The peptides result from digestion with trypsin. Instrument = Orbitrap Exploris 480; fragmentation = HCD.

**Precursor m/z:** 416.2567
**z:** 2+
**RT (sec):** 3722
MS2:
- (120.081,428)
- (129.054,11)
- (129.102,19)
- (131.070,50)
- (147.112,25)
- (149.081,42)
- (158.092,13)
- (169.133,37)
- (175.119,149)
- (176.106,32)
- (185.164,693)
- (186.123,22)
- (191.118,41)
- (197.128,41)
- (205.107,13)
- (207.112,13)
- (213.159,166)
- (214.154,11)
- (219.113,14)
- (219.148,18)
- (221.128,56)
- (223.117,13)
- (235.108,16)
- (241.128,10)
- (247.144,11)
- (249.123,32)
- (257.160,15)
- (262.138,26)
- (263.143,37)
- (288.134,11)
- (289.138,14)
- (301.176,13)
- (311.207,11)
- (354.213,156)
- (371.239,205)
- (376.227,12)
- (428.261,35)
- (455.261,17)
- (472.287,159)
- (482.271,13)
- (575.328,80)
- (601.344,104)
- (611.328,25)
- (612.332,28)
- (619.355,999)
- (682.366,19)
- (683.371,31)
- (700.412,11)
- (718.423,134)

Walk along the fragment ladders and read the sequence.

At charge 2+, a precursor m/z of 416.2567 gives a neutral mass of 830.499 Da.

The y series goes from the C-terminus, and its starting value is water plus a proton (19.018):
y1 175.119: +156.101 = R
y3 371.239: +196.120 = perhaps P + V (order unknown)
y4 472.287: +101.048 = T
y5 619.355: +147.068 = F
y6 718.423: +99.068 = V
The last y ion falls 113.08 short of MH+, which corresponds to L/I

Partial sequence: LVFT<gap 196.120>R. L is written for L/I.

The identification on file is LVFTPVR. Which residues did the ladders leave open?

PV weighs 196.121, for the gap of 196.120.
The whole peptide comes to 830.501 Da, against 830.499 measured.

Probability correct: 99%
Fragment assignments:
120.081 → Imm-F
158.092 → y1-NH3
169.133 → int(PV-CO)
175.119 → y1
185.164 → a2
197.128 → int(PV)
213.159 → b2
219.148 → int(VF-CO)
221.128 → int(FT-CO)
247.144 → int(VF)
249.123 → int(FT)
257.160 → y2-NH3
301.176 → y5-H2O^2
354.213 → y3-NH3
371.239 → y3
455.261 → y4-NH3
472.287 → y4
601.344 → y5-H2O
619.355 → y5
700.412 → y6-H2O
718.423 → y6